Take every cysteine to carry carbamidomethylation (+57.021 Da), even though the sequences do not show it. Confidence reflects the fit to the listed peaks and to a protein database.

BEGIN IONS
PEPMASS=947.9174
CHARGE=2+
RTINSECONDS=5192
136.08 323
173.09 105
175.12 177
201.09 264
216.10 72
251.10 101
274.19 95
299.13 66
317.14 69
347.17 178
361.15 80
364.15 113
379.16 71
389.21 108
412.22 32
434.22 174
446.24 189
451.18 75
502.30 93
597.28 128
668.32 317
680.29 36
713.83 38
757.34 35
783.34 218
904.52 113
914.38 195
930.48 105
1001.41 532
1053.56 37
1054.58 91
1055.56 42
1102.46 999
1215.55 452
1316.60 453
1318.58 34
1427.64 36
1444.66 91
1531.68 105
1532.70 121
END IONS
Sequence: AEYSQTLTSMDAYCVR (confidence 0.99)
Elemental formula: C79H123N21O29S2
Calculated monoisotopic mass: 1893.8237 Da
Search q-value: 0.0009
Source protein: T-complex protein 1 subunit delta (NEMVEDRAFT_v1g176357, A7T288)
Residues: 384-399
Neutral mass: 1893.820 Da
Order not shown by the fragments: A1-E2
Fragment matches: 136.08 -> imm Y; 173.09 -> a2+; 175.12 -> y1+; 201.09 -> b2+; 216.10 -> internal-SQ; 251.10 -> internal-YS; 274.19 -> y2+; 299.13 -> internal-SQT-H2O; 317.14 -> internal-SQT; 361.15 -> internal-YSQ-H2O; 364.15 -> b3+; 379.16 -> internal-YSQ; 434.22 -> y3+; 451.18 -> b4+; 597.28 -> y4+; 668.32 -> y5+; 680.29 -> b6+; 713.83 -> y12-H2O++; 757.34 -> y13-H2O++; 783.34 -> y6+; 914.38 -> y7+; 1001.41 -> y8+; 1102.46 -> y9+; 1215.55 -> y10+; 1316.60 -> y11+; 1427.64 -> y12-NH3+; 1444.66 -> y12+; 1531.68 -> y13+

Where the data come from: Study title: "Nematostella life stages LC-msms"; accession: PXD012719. Derived from Nematostella vectensis. Proteins were proteolysed with trypsin. The measurements used Q Exactive as the mass spectrometer and HCD for fragmentation.